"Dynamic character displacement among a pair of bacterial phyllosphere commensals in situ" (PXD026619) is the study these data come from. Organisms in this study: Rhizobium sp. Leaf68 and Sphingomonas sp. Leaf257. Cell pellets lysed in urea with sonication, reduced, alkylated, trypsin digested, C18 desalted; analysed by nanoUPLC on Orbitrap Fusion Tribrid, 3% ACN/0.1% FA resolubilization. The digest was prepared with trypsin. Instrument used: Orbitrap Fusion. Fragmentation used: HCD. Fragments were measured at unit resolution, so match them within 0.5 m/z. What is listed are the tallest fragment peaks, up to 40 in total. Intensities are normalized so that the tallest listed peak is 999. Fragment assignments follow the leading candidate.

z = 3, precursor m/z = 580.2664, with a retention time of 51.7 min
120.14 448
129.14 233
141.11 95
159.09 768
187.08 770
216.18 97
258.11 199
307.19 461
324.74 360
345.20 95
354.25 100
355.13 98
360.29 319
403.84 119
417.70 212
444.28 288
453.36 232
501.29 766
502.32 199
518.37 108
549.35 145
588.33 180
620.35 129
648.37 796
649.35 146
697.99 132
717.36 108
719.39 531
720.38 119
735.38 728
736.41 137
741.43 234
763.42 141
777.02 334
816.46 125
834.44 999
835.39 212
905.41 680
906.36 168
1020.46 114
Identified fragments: imm. F (120.14), y1-H2O (129.14), a2 (159.09), b2 (187.08), b3 (258.11), y2 (307.19), y5++ (324.74), b4 (345.20), y6++ (360.29), b8++ or y7++ (417.70), y3 (444.28), y8++ or b9++ (453.36), y4 (501.29), y4 13C (502.32), y14+++ (518.37), b6 (588.33), y5 (648.37), y5 13C (649.35), y12++ (697.99), y6 (719.39), y6 13C (720.38), b7 (735.38), b7 13C (736.41), y13++ (741.43), y14++ (777.02), b8-H2O or y7-H2O (816.46), y7 (834.44), y7 13C (835.39), y8 (905.41), y8 13C (906.36), b10 (1020.46)
Top hit: DAASKDFVADAFGHC[+57.0215]K 99%
PTMs: carbamidomethylation on C15
Precursor mass error: -0.4 ppm
Share of listed intensity explained: 92%
Bond coverage: 12 of 15
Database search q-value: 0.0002
Precursor neutral mass: 1737.777 Da